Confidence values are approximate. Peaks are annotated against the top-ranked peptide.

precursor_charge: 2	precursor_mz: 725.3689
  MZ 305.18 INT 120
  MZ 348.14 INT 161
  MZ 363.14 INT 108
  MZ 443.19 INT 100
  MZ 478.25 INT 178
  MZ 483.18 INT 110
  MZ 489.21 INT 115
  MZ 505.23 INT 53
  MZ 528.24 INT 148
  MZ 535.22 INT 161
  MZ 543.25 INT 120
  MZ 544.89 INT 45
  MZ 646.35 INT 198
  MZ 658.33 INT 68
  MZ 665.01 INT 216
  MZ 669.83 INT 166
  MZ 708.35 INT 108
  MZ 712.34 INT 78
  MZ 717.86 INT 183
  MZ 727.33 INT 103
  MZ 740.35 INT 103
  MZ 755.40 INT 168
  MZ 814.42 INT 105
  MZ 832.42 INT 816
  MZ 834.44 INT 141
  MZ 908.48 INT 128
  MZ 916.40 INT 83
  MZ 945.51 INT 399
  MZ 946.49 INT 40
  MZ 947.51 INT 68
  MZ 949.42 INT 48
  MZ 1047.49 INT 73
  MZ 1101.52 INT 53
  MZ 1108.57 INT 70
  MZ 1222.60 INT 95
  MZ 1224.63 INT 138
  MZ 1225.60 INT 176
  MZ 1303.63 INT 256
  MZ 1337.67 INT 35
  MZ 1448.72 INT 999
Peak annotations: y8+ at 832.42; y9+ at 945.51; b12+ at 1303.63; y6+ at 646.35; y3+ at 305.18; y8-H2O+ at 814.42; y11+ at 1222.60; y10+ at 1108.57; b6-NH3+ at 658.33; b4+ at 505.23
Matches: {"INNYLGENQVGTK": "99%"}
PTMs: none
Precursor error: -1.9 ppm
Explained intensity: 33%
Precursor neutral mass: 1448.723 Da
Order taken from the database: I1-N2, G6-E7, N8-V10, G11-T12

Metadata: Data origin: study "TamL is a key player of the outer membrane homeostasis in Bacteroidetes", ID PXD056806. The material is from Flavobacterium johnsoniae. Sample conditions: medium: CYE medium. enzyme=trypsin. Analysis was carried out on timsTOF Pro.